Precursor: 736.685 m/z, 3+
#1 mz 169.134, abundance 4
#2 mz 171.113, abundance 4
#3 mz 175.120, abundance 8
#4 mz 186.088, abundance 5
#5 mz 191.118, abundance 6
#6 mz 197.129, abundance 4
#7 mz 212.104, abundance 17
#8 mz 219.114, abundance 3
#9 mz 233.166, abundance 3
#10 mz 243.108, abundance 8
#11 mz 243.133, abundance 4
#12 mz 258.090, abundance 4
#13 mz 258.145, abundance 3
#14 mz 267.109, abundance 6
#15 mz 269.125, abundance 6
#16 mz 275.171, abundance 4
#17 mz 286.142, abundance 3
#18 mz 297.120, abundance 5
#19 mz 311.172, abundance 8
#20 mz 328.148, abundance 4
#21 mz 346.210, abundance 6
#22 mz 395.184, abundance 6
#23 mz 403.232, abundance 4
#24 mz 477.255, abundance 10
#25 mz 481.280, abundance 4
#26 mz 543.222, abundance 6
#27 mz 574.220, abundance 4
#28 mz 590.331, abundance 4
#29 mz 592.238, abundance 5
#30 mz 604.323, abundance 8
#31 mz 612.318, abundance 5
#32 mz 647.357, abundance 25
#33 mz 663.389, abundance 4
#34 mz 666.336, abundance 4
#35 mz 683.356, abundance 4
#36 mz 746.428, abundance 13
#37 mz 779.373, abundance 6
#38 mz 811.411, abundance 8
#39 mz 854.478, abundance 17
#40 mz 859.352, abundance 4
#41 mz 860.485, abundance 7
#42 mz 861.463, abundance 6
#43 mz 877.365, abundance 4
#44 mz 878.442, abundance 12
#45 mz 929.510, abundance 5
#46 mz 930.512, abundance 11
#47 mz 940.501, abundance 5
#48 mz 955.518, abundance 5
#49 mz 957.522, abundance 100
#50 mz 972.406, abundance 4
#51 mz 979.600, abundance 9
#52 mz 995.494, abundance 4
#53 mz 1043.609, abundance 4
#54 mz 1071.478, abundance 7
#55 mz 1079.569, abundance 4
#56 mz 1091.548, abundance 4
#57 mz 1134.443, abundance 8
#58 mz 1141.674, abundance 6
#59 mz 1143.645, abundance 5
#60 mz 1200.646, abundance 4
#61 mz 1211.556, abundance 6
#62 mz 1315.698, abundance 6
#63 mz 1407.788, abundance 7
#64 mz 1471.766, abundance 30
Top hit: ANGAYDPSTMGSVPNVGLMAQK
Match confidence: 99%
PTMs: none | Elemental formula: C93H150N26O32S2 | Protein match: Isocitrate dehydrogenase [NADP] (icd2, A0ABY3ZAJ5) | Residues: 393-414 | Neutral mass: 2207.033 Da | Stretches of unproven order: A1-N2, A4-D6, P7-T9, G11-V13, P14-N15, Q21-K22
Assignments: 957.522 -> y9, 647.357 -> y6, 212.104 -> int(PN), 746.428 -> y7, 477.255 -> y4, 311.172 -> int(VPN), 243.108 -> b3, 1134.443 -> b12-H2O, 346.210 -> y3, 592.238 -> b6, 612.318 -> int(PNVGLM), 940.501 -> y9-NH3, 186.088 -> b2, 297.120 -> b4-NH3, 590.331 -> y5, 877.365 -> b9, 859.352 -> b9-H2O, 574.220 -> b6-H2O, 666.336 -> y13^2, 169.134 -> int(VP-CO), 171.113 -> int(GL), 481.280 -> int(PNVGL), 1200.646 -> y12, 197.129 -> int(VP), 275.171 -> y2, 258.145 -> y2-NH3, 286.142 -> int(PST)

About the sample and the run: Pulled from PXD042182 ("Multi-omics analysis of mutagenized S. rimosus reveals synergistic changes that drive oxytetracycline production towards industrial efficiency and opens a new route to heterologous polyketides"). The sample was obtained from Streptomyces rimosus subsp. rimosus. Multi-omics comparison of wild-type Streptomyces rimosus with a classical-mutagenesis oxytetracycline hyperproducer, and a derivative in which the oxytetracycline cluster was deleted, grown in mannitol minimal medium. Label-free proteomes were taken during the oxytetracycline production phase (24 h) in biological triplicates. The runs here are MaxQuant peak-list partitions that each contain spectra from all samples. The sample: material: cells. Protein digestion was performed with trypsin. MS instrument: Q Exactive HF. Note that fragments of known charge are reported as if singly charged.